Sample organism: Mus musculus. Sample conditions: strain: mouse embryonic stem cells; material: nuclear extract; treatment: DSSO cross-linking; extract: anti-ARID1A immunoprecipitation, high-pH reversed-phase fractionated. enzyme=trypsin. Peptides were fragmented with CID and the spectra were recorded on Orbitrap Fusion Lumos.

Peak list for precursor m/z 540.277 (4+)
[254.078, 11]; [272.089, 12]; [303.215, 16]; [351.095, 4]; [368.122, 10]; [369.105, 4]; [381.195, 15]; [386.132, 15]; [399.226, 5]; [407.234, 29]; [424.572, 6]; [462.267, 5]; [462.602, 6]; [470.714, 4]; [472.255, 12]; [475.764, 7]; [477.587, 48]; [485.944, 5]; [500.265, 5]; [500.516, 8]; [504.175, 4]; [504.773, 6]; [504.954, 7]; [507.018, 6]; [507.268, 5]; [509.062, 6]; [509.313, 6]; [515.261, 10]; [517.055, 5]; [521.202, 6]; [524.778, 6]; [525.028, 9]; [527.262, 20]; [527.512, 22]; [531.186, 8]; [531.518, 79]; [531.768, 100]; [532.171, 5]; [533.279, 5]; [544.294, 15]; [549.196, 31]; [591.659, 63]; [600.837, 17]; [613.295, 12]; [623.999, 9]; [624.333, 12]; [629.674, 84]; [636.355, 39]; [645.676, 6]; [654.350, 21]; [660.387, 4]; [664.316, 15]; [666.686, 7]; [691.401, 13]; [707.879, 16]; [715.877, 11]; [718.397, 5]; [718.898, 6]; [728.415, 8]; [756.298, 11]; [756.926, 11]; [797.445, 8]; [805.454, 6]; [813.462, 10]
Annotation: no assignments
Top hit: no confident match
Neutral mass: 2157.079 Da